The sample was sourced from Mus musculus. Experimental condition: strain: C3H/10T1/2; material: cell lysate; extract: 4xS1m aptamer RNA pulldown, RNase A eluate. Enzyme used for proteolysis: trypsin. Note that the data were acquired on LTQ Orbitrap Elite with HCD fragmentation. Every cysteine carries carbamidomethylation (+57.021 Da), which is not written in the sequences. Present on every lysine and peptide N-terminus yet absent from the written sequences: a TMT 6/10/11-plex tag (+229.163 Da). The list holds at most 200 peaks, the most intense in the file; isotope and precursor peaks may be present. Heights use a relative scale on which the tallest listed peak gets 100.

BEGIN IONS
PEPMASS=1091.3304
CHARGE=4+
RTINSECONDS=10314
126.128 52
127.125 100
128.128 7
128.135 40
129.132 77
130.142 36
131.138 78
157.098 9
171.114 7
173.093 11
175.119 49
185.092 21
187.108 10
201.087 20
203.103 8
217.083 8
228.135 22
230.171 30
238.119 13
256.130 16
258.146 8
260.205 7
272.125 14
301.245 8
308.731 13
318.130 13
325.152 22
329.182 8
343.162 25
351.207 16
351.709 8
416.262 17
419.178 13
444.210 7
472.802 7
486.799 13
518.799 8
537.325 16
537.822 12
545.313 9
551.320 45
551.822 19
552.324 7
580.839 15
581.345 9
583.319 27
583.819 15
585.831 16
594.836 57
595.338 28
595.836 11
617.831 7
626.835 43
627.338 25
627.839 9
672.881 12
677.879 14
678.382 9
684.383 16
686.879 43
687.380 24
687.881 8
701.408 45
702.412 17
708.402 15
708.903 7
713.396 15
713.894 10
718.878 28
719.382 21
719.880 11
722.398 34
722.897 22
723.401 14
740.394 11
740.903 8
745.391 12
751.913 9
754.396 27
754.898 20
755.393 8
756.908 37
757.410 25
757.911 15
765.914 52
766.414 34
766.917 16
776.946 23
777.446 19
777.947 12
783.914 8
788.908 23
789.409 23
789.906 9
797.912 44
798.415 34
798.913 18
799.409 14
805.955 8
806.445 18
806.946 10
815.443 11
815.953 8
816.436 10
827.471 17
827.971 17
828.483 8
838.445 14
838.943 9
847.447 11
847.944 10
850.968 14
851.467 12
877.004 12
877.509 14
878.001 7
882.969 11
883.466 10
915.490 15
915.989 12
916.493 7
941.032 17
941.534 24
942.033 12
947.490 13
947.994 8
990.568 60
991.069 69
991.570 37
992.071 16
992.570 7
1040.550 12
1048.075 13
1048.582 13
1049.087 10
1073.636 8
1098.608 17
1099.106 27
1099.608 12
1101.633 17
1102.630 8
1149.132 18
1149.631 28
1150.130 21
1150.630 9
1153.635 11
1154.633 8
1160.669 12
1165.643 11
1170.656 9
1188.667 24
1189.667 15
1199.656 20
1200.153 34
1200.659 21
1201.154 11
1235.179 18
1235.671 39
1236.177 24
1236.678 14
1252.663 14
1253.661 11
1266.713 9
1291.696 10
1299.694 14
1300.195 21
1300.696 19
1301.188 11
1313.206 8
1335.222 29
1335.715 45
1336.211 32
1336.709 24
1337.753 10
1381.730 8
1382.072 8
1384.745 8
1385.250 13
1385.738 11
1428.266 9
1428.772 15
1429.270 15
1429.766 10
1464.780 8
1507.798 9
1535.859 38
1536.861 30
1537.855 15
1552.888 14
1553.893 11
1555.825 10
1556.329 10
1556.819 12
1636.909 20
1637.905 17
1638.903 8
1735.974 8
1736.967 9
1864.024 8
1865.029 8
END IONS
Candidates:
1. M(+15.99)KGSASESPSASVAEATTTDVQVTPTALLQLDREQIR [98%]
Mods: oxidation on M1; Intensity explained: 74%; Cleavages seen: 23 of 36
Ions assigned:
y1: 175.12
y3: 416.26
y5: 701.41
y5^2: 351.21
y6: 816.44
y9: 1170.66
y9^2: 585.83
y13: 1552.89
y13^2: 776.95
y14^2: 827.47
y15^2: 877.00
y16^2: 941.03
y17^2: 990.57
y18^2: 1048.08
y19^2: 1098.61
y20^2: 1149.13
y21^2: 1199.66
y22^2: 1235.18
y23^2: 1299.69
y24^2: 1335.22
y25^2: 1384.75
y26^2: 1428.27
y29^2: 1555.83
b6^2: 518.80
b7: 1165.64
b7^2: 583.32
b8: 1252.66
b8^2: 626.84
b10^2: 718.88
b11: 1507.80
b11^2: 754.40
b12^2: 797.91
b13^2: 847.45
b14^2: 882.97
b15^2: 947.49
y5-NH3: 684.38
y8-NH3: 1040.55
y9-NH3: 1153.64
y10-NH3: 1266.71
y11-NH3: 1337.75
y13-NH3: 1535.86
y14-NH3: 1636.91
y15-NH3: 1735.97
y16-NH3: 1864.02
b7-CH4SO: 1101.63
b8-CH4SO: 1188.67
b8-H2O^2: 617.83
b11-H2O^2: 745.39
b12-H2O^2: 788.91
b13-H2O^2: 838.45
int SP-CO: 157.10
int VA: 171.11
int AT: 173.09
int SP: 185.09
int SV: 187.11
int AE: 201.09
int TT: 203.10
int SE: 217.08
int VQ: 228.14
int PSA-H2O: 238.12
int PSA: 256.13
int ASV: 258.15
int SPS: 272.13
int TTD: 318.13
int QVT: 329.18
int DVQ: 343.16
int TTTD: 419.18
int TDVQ: 444.21
tag ion: 230.17
tag reporter: 126.13
tag reporter: 127.13
tag reporter: 128.13
tag reporter: 128.14
tag reporter: 129.13
tag reporter: 130.14
tag reporter: 131.14
y5^2 M+1: 351.71
b7^2 M+1: 583.82
b8^2 M+1: 627.34
b8^2 M+2: 627.84
y5 M+1: 702.41
b10^2 M+1: 719.38
b10^2 M+2: 719.88
b11^2 M+1: 754.90
b11^2 M+2: 755.39
y13^2 M+1: 777.45
y13^2 M+2: 777.95
b12-H2O^2 M+1: 789.41
b12-H2O^2 M+2: 789.91
b12^2 M+1: 798.42
b12^2 M+2: 798.91
b12^2 M+3: 799.41
y14^2 M+1: 827.97
b13-H2O^2 M+1: 838.94
b13^2 M+1: 847.94
y15^2 M+1: 877.51
b14^2 M+1: 883.47
y16^2 M+1: 941.53
y16^2 M+2: 942.03
b15^2 M+1: 947.99
y17^2 M+1: 991.07
y17^2 M+2: 991.57
y17^2 M+3: 992.07
y18^2 M+1: 1048.58
y18^2 M+2: 1049.09
y19^2 M+1: 1099.11
y19^2 M+2: 1099.61
b7-CH4SO M+1: 1102.63
y20^2 M+1: 1149.63
y20^2 M+2: 1150.13
y20^2 M+3: 1150.63
y9-NH3 M+1: 1154.63
b8-CH4SO M+1: 1189.67
y21^2 M+1: 1200.15
y21^2 M+2: 1200.66
y21^2 M+3: 1201.15
y22^2 M+1: 1235.67
y22^2 M+2: 1236.18
y22^2 M+3: 1236.68
b8 M+1: 1253.66
y23^2 M+1: 1300.20
y23^2 M+2: 1300.70
y23^2 M+3: 1301.19
y24^2 M+1: 1335.72
y24^2 M+2: 1336.21
y24^2 M+3: 1336.71
y25^2 M+1: 1385.25
y26^2 M+1: 1428.77
y26^2 M+2: 1429.27
y26^2 M+3: 1429.77
y13-NH3 M+1: 1536.86
y13-NH3 M+2: 1537.86
y13 M+1: 1553.89
y29^2 M+1: 1556.33
y29^2 M+2: 1556.82
y14-NH3 M+1: 1637.91
y14-NH3 M+2: 1638.90
y15-NH3 M+1: 1736.97
y16-NH3 M+1: 1865.03